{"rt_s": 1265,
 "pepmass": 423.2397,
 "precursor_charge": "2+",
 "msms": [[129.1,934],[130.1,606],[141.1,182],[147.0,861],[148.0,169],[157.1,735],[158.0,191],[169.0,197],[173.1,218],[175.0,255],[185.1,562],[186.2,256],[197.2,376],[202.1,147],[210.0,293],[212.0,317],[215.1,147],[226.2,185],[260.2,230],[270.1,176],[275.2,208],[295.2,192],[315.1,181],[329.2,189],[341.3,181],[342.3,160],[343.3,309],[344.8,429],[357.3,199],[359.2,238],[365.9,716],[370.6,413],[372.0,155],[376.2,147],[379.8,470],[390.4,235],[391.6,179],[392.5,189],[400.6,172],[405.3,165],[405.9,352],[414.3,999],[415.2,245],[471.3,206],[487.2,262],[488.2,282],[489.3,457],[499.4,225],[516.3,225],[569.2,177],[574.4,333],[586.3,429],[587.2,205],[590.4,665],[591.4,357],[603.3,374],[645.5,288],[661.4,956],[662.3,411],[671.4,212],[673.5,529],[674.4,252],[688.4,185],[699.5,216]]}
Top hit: DGSVQVIK [95%]
Elemental formula: C36H64N10O13; Theoretical neutral mass: 844.4654 Da; Share of listed intensity explained: 28%; Precursor neutral mass: 844.465 Da; Residues whose order the peaks leave open: S3-I7
Interpreted peaks: y1-H2O 129.1, y1 147.0, b2 173.1, y2 or b3 260.2, y3 or b4 359.2, y7^2+ 365.9, parent-H2O^2+ 414.3, b5 or y4 487.2, y5 or b6 586.3, y6 673.5, y6 isotope 674.4, b7 699.5

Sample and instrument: In terms of species, the sample is from Homo sapiens. Sample details: strain: HEK293T; material: cells; treatment: biotin; extract: streptavidin pull-down of biotinylated proteins. The peptides result from digestion with trypsin. For these measurements the instrument was Orbitrap Fusion and fragmentation was done by HCD. Fragment masses are of low resolution, good to about 0.5 m/z.